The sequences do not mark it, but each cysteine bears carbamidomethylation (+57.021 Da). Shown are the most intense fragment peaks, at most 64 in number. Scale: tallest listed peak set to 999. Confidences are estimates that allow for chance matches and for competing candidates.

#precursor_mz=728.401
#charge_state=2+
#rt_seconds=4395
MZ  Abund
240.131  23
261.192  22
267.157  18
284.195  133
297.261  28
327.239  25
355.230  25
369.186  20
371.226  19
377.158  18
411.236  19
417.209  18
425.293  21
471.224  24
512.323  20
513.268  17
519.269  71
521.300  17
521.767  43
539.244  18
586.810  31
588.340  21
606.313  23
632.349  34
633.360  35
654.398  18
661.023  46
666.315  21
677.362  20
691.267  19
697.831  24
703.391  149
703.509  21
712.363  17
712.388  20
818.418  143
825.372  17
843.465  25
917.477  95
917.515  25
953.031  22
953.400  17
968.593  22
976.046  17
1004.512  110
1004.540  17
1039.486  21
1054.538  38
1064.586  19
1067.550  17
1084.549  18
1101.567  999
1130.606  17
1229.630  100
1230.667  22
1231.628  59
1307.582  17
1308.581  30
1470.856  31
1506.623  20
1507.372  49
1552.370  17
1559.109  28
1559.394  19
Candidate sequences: {"ILGAPSVDALNVMR": "99%"}
Modifications: none
Monoisotopic mass: 1454.7915 Da
Backbone bonds with an ion: 9 of 13
Neutral mass: 1454.787 Da
Residues the ladder does not order: N11-R14
Annotated peaks:
- 284.195: b3
- 327.239: a4
- 355.230: b4
- 519.269: y4
- 521.300: b6-H2O
- 586.810: y11^2
- 606.313: y12-H2O^2
- 632.349: y5
- 703.391: y6
- 818.418: y7
- 917.477: y8
- 1004.512: y9
- 1084.549: y10-NH3
- 1101.567: y10
- 1229.630: y12

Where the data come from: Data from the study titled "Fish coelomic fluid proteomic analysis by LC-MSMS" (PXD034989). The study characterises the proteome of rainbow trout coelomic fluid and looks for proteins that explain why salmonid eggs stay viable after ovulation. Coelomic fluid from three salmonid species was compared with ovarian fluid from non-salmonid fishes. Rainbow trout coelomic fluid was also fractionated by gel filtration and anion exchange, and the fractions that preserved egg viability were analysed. The protease used was trypsin. Acquisition instrument: timsTOF Pro.